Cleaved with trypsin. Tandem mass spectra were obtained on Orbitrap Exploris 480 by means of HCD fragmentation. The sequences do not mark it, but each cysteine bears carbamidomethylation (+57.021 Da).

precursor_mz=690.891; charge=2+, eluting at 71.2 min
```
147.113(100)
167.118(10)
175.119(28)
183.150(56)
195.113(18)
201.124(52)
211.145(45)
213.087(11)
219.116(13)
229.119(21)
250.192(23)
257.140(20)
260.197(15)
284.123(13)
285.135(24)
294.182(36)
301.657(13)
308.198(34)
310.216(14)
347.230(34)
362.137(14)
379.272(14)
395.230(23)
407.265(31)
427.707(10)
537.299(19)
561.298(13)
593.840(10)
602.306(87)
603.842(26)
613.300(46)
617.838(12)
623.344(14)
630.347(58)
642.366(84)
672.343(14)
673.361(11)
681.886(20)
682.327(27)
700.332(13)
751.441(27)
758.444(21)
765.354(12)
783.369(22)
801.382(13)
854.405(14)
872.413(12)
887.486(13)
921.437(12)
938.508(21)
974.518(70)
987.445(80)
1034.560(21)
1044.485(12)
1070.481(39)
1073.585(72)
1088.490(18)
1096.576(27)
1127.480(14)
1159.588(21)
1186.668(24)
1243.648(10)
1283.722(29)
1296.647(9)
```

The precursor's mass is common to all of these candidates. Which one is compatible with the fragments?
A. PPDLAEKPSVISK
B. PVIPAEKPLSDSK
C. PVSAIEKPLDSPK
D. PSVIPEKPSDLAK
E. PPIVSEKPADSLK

Result: E, PPIVSEKPADSLK.

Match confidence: almost certain, 99%
Peak annotations: 147.11 = y1, 642.37 = y12^2, 1073.59 = y10, 974.52 = y9, 630.35 = y6, 183.15 = internal-PI-CO, 201.12 = internal-SL, 211.15 = internal-PI, 308.20 = b3, 347.23 = y3, 407.27 = b4, 1283.72 = y12, 751.44 = b7, 1186.67 = y11, 758.44 = y7, 1034.56 = b10, 681.89 = precursor-H2O^2, 537.30 = y10^2, 195.11 = b2, 260.20 = y2, 623.34 = b6, 379.27 = a4, 284.12 = internal-PAD, 561.30 = b11^2, 887.49 = y8, 617.84 = b12^2, 593.84 = y11^2, 167.12 = a2